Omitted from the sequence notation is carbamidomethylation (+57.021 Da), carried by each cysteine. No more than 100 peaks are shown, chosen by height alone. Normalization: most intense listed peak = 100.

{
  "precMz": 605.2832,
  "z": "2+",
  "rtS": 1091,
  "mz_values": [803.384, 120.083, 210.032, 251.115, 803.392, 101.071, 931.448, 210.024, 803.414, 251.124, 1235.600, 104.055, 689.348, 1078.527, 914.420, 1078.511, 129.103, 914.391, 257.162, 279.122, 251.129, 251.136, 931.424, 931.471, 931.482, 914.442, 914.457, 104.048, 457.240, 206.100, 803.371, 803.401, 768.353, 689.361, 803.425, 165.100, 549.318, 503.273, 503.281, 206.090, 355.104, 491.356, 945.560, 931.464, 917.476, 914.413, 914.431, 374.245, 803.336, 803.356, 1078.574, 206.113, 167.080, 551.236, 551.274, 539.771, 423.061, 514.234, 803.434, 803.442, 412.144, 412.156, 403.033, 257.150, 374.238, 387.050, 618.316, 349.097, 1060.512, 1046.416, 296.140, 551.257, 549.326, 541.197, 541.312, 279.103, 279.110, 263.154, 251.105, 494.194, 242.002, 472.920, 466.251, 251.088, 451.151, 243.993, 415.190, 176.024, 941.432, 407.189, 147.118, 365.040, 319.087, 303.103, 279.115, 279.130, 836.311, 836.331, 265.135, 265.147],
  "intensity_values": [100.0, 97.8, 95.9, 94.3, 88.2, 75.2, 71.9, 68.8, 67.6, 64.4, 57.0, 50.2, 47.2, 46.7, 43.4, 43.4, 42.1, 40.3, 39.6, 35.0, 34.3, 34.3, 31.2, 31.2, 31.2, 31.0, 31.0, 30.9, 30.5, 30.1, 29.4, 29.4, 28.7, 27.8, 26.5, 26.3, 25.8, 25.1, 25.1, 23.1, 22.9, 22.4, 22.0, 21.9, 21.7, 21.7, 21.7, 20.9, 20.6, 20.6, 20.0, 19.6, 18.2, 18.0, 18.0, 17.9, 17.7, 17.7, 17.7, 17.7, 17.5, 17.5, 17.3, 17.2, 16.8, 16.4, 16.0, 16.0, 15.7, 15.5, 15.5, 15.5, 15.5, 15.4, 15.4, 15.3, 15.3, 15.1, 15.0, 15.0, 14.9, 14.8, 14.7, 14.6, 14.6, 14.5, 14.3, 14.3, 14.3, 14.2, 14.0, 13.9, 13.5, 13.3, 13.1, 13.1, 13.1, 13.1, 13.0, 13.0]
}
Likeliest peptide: MFQNADEVQK
P(correct): 99%
Mods: none; Molecular formula: C51H80N14O18S; Precursor error: +1.9 ppm; Residues whose order the peaks leave open: V8-K10
Marked peaks: y3 at 374.24; y4 at 503.28; y5 at 618.32; y6 at 689.35; y7 at 803.39; y8 at 931.45; y9 at 1078.51; y9^2 at 539.77; b2 at 279.12; b7 at 836.33; y1-H2O at 129.10; y2-H2O at 257.16; y8-NH3 at 914.42; y9-H2O at 1060.51; b9-NH3 at 1046.42; a2 at 251.12; immonium Q at 101.07; immonium M at 104.06; immonium F at 120.08

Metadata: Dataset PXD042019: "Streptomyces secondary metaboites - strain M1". Taxon: Streptomyces globisporus. Sample details: strain: M1 (rhizosphere isolate); material: mycelium (intracellular proteins); time: 3 days; extract: tryptic/Lys-C peptides of TCA-precipitated protein. The enzyme used for digestion was trypsin. These spectra were measured on TripleTOF 5600.